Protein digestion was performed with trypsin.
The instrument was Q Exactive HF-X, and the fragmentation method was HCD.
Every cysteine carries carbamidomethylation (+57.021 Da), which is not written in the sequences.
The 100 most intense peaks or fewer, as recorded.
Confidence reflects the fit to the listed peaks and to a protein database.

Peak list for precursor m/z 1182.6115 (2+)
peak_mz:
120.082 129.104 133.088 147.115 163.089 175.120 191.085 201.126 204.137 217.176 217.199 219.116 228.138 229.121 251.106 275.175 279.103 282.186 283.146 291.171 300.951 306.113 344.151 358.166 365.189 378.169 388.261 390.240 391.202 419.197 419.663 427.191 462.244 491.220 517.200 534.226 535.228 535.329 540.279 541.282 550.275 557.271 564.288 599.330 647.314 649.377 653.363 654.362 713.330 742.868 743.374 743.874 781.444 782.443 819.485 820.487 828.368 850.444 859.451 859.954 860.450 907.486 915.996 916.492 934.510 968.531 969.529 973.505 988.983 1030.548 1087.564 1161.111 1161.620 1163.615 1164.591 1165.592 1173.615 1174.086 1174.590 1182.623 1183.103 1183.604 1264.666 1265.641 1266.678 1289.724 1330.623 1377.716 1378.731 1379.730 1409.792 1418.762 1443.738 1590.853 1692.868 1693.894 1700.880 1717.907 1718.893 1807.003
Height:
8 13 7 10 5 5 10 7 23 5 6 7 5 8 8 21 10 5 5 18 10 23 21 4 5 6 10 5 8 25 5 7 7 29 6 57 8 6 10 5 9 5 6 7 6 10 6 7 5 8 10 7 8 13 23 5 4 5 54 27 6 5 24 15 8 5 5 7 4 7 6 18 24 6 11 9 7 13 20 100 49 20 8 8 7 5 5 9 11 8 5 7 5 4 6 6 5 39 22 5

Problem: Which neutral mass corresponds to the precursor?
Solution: Neutral mass = 2 × (m/z − 1.00728) = 2363.208 Da.

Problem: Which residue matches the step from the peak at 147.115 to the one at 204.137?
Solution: Gap: 57.022 | Match: glycine (G) | Residue mass: 57.021

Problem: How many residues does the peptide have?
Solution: The peptide is 21 residues long.

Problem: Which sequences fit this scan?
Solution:
#1 [+43.0058]-FDIDIPSDEKNLDGLNFLAGK: 90%

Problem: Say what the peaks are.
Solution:
mz,ion
534.23,b4
859.45,y16²⁺
1717.91,y16
859.95,y16²⁺+i
419.20,b3
916.00,y17²⁺
819.49,y8
204.14,y2
306.11,b2
344.15,int(DID)
275.18,y3
1174.59,p-NH3²⁺+i
916.49,y17²⁺+i
129.10,y1-H2O
1174.09,p-NH3²⁺
388.26,y4
191.09,b1
649.38,y6
147.12,y1
934.51,y9
120.08,F immonium
391.20,a3
229.12,int(DI)
535.23,b4+i
1418.76,y13
1173.62,p-H2O²⁺
973.51,y18²⁺
201.13,int(DI-CO)
535.33,y5
860.45,y16²⁺+2i
1087.56,y20²⁺
647.31,b5
228.14,int(NL)
820.49,y8+i
163.09,a1
907.49,y17-NH3²⁺
850.44,y16-H2O²⁺
1700.88,y16-NH3
1289.72,y12
988.98,b17²⁺